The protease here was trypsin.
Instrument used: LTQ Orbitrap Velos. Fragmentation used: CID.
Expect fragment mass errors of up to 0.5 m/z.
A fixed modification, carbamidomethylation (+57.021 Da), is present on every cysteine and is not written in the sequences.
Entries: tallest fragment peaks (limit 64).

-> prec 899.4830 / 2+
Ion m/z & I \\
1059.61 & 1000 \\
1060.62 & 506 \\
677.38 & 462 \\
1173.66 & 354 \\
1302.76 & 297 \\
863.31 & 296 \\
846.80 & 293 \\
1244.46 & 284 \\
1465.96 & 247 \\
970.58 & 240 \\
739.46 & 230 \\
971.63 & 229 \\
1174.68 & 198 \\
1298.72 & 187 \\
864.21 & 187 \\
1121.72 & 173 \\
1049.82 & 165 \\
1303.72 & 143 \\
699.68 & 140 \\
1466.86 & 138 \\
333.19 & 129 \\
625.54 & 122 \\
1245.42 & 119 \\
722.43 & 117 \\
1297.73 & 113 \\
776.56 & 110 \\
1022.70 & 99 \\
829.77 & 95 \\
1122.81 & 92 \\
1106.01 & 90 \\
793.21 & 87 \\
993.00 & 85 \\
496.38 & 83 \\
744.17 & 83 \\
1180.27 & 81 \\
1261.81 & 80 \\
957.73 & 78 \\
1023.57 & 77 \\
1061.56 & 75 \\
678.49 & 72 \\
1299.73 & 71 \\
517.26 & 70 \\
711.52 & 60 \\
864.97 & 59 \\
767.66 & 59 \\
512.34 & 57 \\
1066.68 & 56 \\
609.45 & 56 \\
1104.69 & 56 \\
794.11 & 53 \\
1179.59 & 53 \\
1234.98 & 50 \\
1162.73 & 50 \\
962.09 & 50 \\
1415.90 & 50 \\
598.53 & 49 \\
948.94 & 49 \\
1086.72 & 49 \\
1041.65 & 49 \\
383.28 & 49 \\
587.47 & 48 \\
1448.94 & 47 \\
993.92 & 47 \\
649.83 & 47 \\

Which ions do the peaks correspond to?
y3 +SAR	333.19
y5 +AI	517.26
y6 +C	677.38
y7 +V	776.56
y10 +PAD	1059.61
y11 +N	1173.66
y11++	587.47
y12 +E	1302.76
y13 +I	1415.90
y14++ +A	744.17
b4	383.28
b5 +I	496.38
b6 +E	625.54
b7 +N	739.46
b10 +PAD	1022.70
b11 +V	1121.72
b14 +CAI	1465.96
y10-H2O	1041.65
b7-NH3	722.43
b11-NH3	1104.69
b14-NH3	1448.94
a7	711.52
y6 iso1	678.49
b10 iso1	1023.57
y10 iso1	1060.62
b11 iso1	1122.81
y11 iso1	1174.68
y12 iso1	1303.72
b14 iso1	1466.86

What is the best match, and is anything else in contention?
{"VLVAIENPADVCAISAR": "99%"}

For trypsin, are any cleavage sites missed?
None.

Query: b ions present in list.
b4, b5, b6, b7, b10, b11 and b14.